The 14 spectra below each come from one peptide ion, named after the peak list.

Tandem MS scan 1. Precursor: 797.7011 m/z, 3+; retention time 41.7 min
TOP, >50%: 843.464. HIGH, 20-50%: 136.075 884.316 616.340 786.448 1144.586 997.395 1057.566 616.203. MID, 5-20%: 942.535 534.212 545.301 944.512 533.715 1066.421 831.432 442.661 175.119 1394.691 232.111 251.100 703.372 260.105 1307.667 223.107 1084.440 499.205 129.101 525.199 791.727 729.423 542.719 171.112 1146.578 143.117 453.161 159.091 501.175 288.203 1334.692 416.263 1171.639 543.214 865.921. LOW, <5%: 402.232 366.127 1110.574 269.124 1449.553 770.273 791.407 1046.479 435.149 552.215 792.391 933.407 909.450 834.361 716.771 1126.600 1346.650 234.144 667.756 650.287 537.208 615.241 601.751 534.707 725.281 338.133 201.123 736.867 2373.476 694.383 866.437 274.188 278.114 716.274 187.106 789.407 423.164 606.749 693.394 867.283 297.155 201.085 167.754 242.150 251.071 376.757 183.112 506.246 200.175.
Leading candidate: M(ox)SHEDPGNISYSDVGGLAEQIR
Confidence in the match: 99%
Species: Caenorhabditis elegans
What each peak is: 175.119 [y1]; 288.203 [y2]; 416.263 [y3]; 545.301 [y4]; 616.340 [y5]; 729.423 [y6]; 786.448 [y7]; 843.464 [y8]; 942.535 [y9]; 1057.566 [y10]; 1144.586 [y11]; 1307.667 [y12]; 1394.691 [y13]; 501.175 [b4]; 616.203 [b5]; 770.273 [b7]; 884.316 [b8]; 442.661 [b8++]; 997.395 [b9]; 499.205 [b9++]; 1084.440 [b10]; 542.719 [b10++]; 1449.553 [b13]; 725.281 [b13++]; 1126.600 [y11-H2O]; 867.283 [b8-NH3]; 933.407 [b9-CH4SO]; 1066.421 [b10-H2O]; 533.715 [b10-H2O++]; 534.212 [b10-NH3++]; 615.241 [b11-H2O++]; 716.274 [b13-H2O++]; 716.771 [b13-NH3++]; 143.117 [int. GL-CO]; 171.112 [int. GL]; 183.112 [int. IS-H2O]; 201.085 [int. AE]; 201.123 [int. IS]; 223.107 [int. SY-CO]; 242.150 [int. QI]; 251.100 [int. SY]; 269.124 [int. PGN]; 338.133 [int. SYS]; 366.127 [int. YSD]; 453.161 [int. SYSD]; 136.075 [imm Y]

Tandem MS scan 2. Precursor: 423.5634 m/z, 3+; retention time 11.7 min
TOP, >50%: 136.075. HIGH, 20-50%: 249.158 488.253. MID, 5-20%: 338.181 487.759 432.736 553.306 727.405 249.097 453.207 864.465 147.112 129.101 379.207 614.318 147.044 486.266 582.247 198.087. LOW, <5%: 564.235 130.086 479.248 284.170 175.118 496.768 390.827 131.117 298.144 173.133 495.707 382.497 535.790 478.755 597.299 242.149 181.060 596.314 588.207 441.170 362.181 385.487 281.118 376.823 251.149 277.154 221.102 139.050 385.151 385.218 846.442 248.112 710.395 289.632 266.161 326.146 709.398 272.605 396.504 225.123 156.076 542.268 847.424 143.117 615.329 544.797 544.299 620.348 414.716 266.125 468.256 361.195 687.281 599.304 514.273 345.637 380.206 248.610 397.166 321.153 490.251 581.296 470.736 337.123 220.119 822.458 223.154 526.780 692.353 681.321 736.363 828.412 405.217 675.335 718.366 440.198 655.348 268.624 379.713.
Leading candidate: YLQHLQTTHK
Confidence in the match: 99%
Species: Caenorhabditis elegans
What each peak is: 147.112 [y1]; 284.170 [y2]; 385.218 [y3]; 486.266 [y4]; 614.318 [y5]; 727.405 [y6]; 864.465 [y7]; 432.736 [y7++]; 496.768 [y8++]; 553.306 [y9++]; 277.154 [b2]; 542.268 [b4]; 655.348 [b5]; 129.101 [y1-H2O]; 130.086 [y1-NH3]; 266.161 [y2-H2O]; 468.256 [y4-H2O]; 596.314 [y5-H2O]; 597.299 [y5-NH3]; 709.398 [y6-H2O]; 487.759 [y8-H2O++]; 488.253 [y8-NH3++]; 544.299 [y9-H2O++]; 544.797 [y9-NH3++]; 249.158 [a2]; 514.273 [a4]; 223.154 [int. HL-CO]; 242.149 [int. LQ]; 251.149 [int. HL]; 266.125 [int. QH]; 379.207 [int. LQH]; 136.075 [imm Y]

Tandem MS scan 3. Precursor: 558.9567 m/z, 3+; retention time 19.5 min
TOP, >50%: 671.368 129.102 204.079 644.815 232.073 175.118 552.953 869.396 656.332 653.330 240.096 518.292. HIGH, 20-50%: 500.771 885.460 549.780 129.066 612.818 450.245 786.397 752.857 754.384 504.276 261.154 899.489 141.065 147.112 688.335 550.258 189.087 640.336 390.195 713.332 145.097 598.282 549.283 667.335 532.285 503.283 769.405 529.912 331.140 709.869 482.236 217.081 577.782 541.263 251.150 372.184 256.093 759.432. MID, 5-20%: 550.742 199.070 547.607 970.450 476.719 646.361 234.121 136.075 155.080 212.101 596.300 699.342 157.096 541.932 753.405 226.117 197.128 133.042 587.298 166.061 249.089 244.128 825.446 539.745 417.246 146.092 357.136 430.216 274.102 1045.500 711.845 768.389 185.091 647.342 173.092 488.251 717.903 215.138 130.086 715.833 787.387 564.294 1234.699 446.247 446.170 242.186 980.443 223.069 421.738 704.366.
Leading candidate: QQLNETAHLHIENK
Confidence in the match: 99%
Species: Caenorhabditis elegans
What each peak is: 147.112 [y1]; 261.154 [y2]; 390.195 [y3]; 503.283 [y4]; 640.336 [y5]; 596.300 [y10++]; 653.330 [y11++]; 709.869 [y12++]; 129.102 [y1-H2O]; 130.086 [y1-NH3]; 244.128 [y2-NH3]; 372.184 [y3-H2O]; 587.298 [y10-H2O++]; 644.815 [y11-NH3++]; 240.096 [b2-NH3]; 577.782 [b10-H2O++]; 699.342 [b12-NH3++]; 552.953 [prec-H2O+++]

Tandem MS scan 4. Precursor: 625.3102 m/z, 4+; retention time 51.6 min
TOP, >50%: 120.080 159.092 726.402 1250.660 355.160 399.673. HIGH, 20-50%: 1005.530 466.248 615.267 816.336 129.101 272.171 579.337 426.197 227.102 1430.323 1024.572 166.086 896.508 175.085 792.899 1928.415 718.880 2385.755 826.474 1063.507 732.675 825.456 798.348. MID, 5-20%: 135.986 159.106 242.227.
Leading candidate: KNDDAANSVFWPEQAVFLGHPR
Confidence in the match: 90%
Species: Caenorhabditis elegans
What each peak is: 272.171 [y2]; 466.248 [y4]; 579.337 [y5]; 726.402 [y6]; 896.508 [y8]; 1024.572 [y9]; 1250.660 [y11]; 718.880 [y12++]; 615.267 [b6]; 816.336 [b8]; 798.348 [b8-H2O]; 399.673 [b8-H2O++]; 227.102 [int. PE]; 355.160 [int. PEQ]; 426.197 [int. PEQA]; 120.080 [imm F]; 159.092 [imm W]

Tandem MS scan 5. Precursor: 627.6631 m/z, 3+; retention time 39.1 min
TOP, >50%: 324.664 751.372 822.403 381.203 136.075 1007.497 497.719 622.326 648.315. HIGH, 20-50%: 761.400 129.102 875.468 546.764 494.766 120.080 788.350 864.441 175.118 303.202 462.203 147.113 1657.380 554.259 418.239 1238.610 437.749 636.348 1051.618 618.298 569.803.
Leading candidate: RHPQELLNAGENLFSR
Confidence in the match: 90%
Species: Caenorhabditis elegans
What each peak is: 175.118 [y1]; 636.348 [y5]; 822.403 [y7]; 1007.497 [y9]; 648.315 [b5]; 324.664 [b5++]; 761.400 [b6]; 381.203 [b6++]; 437.749 [b7++]; 494.766 [b8++]; 120.080 [imm F]

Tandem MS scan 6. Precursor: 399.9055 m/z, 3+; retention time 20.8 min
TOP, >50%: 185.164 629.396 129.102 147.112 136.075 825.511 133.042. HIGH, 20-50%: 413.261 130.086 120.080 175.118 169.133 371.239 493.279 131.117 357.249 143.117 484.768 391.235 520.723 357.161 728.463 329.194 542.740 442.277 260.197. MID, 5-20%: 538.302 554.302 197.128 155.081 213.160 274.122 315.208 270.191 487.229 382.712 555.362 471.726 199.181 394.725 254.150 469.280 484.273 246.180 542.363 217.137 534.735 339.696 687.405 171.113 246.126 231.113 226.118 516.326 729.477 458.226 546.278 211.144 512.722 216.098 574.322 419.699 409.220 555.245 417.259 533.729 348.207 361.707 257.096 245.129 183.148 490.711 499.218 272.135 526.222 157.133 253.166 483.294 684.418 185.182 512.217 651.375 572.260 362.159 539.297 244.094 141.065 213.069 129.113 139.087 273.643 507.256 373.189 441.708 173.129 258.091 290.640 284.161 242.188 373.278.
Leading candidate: VLC(cam)PVSGKPIK
Confidence in the match: 99%
Species: Caenorhabditis elegans
What each peak is: 147.112 [y1]; 260.197 [y2]; 357.249 [y3]; 542.363 [y5]; 629.396 [y6]; 728.463 [y7]; 825.511 [y8]; 413.261 [y8++]; 493.279 [y9++]; 213.160 [b2]; 373.189 [b3]; 129.102 [y1-H2O]; 130.086 [y1-NH3]; 484.273 [y9-H2O++]; 484.768 [y9-NH3++]; 185.164 [a2]; 284.161 [int. PVS]; 357.161 [int. C(cam)PV]; 133.042 [imm C(cam)]

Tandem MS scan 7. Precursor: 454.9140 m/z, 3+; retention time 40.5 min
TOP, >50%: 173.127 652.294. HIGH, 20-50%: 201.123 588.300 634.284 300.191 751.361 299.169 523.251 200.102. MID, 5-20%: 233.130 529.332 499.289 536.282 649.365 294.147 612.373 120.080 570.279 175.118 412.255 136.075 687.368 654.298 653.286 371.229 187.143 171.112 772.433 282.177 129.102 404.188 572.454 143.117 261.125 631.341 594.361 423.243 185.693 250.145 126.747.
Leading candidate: SLVAQLVETQM(ox)K
Confidence in the match: 99%
Species: Caenorhabditis elegans
What each peak is: 294.147 [y2]; 523.251 [y4]; 652.294 [y5]; 751.361 [y6]; 201.123 [b2]; 300.191 [b3]; 371.229 [b4]; 499.289 [b5]; 612.373 [b6]; 129.102 [y1-H2O]; 588.300 [y5-CH4SO]; 634.284 [y5-H2O]; 687.368 [y6-CH4SO]; 282.177 [b3-H2O]; 594.361 [b6-H2O]; 173.127 [a2]; 143.117 [int. VA-CO]; 171.112 [int. VA]; 200.102 [int. AQ]; 299.169 [int. VAQ]; 412.255 [int. LVAQ]

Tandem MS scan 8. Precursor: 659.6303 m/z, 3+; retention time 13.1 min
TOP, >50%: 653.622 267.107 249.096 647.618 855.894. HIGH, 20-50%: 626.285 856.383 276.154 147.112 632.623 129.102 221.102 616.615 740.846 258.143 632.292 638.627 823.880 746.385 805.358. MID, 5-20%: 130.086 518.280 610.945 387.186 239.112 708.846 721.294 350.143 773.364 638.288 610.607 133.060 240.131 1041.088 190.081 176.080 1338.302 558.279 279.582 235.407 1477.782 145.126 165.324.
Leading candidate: EHTESM(ox)EQDKEVLEEK
Confidence in the match: 90%
Species: Caenorhabditis elegans
What each peak is: 147.112 [y1]; 276.154 [y2]; 518.280 [y4]; 746.385 [y6]; 740.846 [y12++]; 805.358 [y13++]; 855.894 [y14++]; 616.615 [y15+++]; 267.107 [b2]; 129.102 [y1-H2O]; 130.086 [y1-NH3]; 258.143 [y2-H2O]; 387.186 [y3-H2O]; 708.846 [y12-CH4SO++]; 773.364 [y13-CH4SO++]; 249.096 [b2-H2O]; 350.143 [b3-H2O]; 721.294 [b12-H2O++]; 239.112 [a2]; 653.622 [prec-H2O+++]

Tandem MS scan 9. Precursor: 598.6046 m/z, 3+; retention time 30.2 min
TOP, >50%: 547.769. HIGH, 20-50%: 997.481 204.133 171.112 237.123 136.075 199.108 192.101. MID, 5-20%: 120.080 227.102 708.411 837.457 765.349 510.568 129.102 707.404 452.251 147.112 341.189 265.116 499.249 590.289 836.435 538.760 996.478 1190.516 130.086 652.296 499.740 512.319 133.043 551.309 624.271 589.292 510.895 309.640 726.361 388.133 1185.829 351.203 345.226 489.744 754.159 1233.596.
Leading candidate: YTPELDSFDQEQHGK
Confidence in the match: 99%
Species: Caenorhabditis elegans
What each peak is: 147.112 [y1]; 204.133 [y2]; 341.189 [y3]; 726.361 [y6]; 1190.516 [y10]; 652.296 [y11++]; 765.349 [y13++]; 510.568 [y13+++]; 265.116 [b2]; 129.102 [y1-H2O]; 130.086 [y1-NH3]; 237.123 [a2]; 120.080 [imm F]; 136.075 [imm Y]

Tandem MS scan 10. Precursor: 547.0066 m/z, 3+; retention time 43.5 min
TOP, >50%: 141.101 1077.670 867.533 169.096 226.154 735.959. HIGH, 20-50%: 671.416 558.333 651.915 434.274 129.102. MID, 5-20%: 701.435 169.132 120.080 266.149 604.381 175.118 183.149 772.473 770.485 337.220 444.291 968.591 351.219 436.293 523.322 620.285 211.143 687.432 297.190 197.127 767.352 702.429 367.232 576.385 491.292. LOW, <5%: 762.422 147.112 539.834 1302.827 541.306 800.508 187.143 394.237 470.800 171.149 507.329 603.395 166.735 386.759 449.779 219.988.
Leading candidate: APPAPKPIPVINGVLR
Confidence in the match: 99%
Species: Caenorhabditis elegans
What each peak is: 175.118 [y1]; 444.291 [y4]; 558.333 [y5]; 671.416 [y6]; 770.485 [y7]; 867.533 [y8]; 434.274 [y8++]; 1077.670 [y10]; 603.395 [y11++]; 1302.827 [y12]; 651.915 [y12++]; 687.432 [y13++]; 735.959 [y14++]; 523.322 [y15+++]; 169.096 [b2]; 266.149 [b3]; 772.473 [b8]; 968.591 [b10]; 541.306 [y5-NH3]; 141.101 [a2]; 169.132 [int. PV-CO]; 183.149 [int. PI-CO]; 197.127 [int. PV]; 211.143 [int. PI]; 226.154 [int. PK]; 297.190 [int. APK]; 436.293 [int. PKPI]; 604.381 [int. PAPKPI]

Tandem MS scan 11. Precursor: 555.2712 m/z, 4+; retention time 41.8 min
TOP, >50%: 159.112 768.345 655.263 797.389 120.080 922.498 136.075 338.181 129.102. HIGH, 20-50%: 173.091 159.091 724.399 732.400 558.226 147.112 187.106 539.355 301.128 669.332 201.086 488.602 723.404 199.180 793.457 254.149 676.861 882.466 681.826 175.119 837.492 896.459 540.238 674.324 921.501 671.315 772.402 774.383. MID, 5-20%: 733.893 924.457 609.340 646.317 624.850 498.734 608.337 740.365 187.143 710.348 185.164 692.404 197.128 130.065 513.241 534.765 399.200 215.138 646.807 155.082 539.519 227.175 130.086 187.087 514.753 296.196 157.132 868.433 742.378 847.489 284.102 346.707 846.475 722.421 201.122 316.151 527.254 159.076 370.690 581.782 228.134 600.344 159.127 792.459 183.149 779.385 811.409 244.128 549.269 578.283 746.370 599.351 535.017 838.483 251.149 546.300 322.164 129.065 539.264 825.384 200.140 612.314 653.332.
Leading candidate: YHEQLGADKLIEM(ox)FENHK
Confidence in the match: 90%
Species: Caenorhabditis elegans
What each peak is: 147.112 [y1]; 527.254 [y4]; 674.324 [y5]; 710.348 [y11++]; 774.383 [y13++]; 301.128 [b2]; 558.226 [b4]; 671.315 [b5]; 578.283 [b10++]; 129.102 [y1-H2O]; 130.086 [y1-NH3]; 742.378 [y13-CH4SO++]; 513.241 [b9-NH3++]; 539.264 [prec-CH4SO++++]; 120.080 [imm F]; 136.075 [imm Y]; 539.519 [prec-CH4SO++++ isotope]

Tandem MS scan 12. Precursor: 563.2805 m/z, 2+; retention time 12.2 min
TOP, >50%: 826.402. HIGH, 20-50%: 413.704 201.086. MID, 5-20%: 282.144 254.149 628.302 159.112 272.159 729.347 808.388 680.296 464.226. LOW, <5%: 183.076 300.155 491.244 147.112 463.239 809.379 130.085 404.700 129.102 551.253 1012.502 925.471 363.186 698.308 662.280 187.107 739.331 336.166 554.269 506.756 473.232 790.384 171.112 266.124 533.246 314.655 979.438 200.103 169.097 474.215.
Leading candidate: (ac)-ASVPTHQSEK
Confidence in the match: 99%
Species: Caenorhabditis elegans
What each peak is: 147.112 [y1]; 363.186 [y3]; 491.244 [y4]; 628.302 [y5]; 314.655 [y5++]; 729.347 [y6]; 826.402 [y7]; 413.704 [y7++]; 925.471 [y8]; 463.239 [y8++]; 1012.502 [y9]; 506.756 [y9++]; 201.086 [b2]; 300.155 [b3]; 979.438 [b9]; 129.102 [y1-H2O]; 130.085 [y1-NH3]; 473.232 [y4-H2O]; 474.215 [y4-NH3]; 808.388 [y7-H2O]; 809.379 [y7-NH3]; 404.700 [y7-H2O++]; 183.076 [b2-H2O]; 282.144 [b3-H2O]; 272.159 [a3]; 554.269 [prec-H2O++]; 159.112 [int. SV-CO]; 169.097 [int. SV-H2O]; 187.107 [int. SV]; 266.124 [int. HQ]; 336.166 [int. PTH]; 464.226 [int. PTHQ]; 551.253 [int. PTHQS]; 680.296 [int. PTHQSE]

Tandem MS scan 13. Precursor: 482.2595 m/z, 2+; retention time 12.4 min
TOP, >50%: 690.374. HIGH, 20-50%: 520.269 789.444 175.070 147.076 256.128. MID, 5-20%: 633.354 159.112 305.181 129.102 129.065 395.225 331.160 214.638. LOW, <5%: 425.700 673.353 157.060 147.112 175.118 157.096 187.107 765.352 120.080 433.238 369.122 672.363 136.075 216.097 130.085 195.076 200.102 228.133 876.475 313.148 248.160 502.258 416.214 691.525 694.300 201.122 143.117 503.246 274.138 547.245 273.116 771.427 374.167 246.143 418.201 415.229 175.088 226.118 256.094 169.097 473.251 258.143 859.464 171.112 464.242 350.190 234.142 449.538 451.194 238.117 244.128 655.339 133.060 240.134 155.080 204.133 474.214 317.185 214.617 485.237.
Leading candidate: SSVGISQGTK
Confidence in the match: 99%
Species: Caenorhabditis elegans
What each peak is: 147.112 [y1]; 248.160 [y2]; 305.181 [y3]; 433.238 [y4]; 520.269 [y5]; 633.354 [y6]; 690.374 [y7]; 789.444 [y8]; 395.225 [y8++]; 876.475 [y9]; 175.070 [b2]; 274.138 [b3]; 331.160 [b4]; 129.102 [y1-H2O]; 130.085 [y1-NH3]; 415.229 [y4-H2O]; 416.214 [y4-NH3]; 502.258 [y5-H2O]; 503.246 [y5-NH3]; 672.363 [y7-H2O]; 673.353 [y7-NH3]; 771.427 [y8-H2O]; 157.060 [b2-H2O]; 256.128 [b3-H2O]; 313.148 [b4-H2O]; 147.076 [a2]; 246.143 [a3]; 473.251 [prec-H2O++]; 143.117 [int. GI-CO]; 157.096 [int. VG]; 159.112 [int. SV-CO]; 169.097 [int. SV-H2O]; 171.112 [int. GI]; 187.107 [int. SV]; 201.122 [int. IS]; 216.097 [int. SQ]; 226.118 [int. SVG-H2O]; 240.134 [int. GIS-H2O]; 244.128 [int. SVG]; 258.143 [int. GIS]; 273.116 [int. SQG]; 374.167 [int. SQGT]

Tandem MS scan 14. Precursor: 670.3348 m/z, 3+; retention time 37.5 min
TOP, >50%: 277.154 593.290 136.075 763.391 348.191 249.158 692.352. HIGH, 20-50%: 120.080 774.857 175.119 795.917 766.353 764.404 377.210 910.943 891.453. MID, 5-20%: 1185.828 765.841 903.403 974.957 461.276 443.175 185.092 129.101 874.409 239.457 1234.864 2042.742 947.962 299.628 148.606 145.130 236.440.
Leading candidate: YLALPSEENTQAVSETTR
Confidence in the match: 99%
Species: Caenorhabditis elegans
What each peak is: 175.119 [y1]; 377.210 [y3]; 593.290 [y5]; 692.352 [y6]; 763.391 [y7]; 891.453 [y8]; 774.857 [y14++]; 277.154 [b2]; 348.191 [b3]; 461.276 [b4]; 765.841 [y14-H2O++]; 766.353 [y14-NH3++]; 249.158 [a2]; 185.092 [int. PS]; 443.175 [int. PSEE]; 136.075 [imm Y]

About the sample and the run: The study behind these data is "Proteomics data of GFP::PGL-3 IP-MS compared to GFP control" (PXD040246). The sample was taken from Caenorhabditis elegans. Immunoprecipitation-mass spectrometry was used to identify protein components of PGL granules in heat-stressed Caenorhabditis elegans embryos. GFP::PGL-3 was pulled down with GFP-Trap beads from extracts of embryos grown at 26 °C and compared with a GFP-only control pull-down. The sample was digested using trypsin. Run on Orbitrap Exploris 480, fragmented with HCD.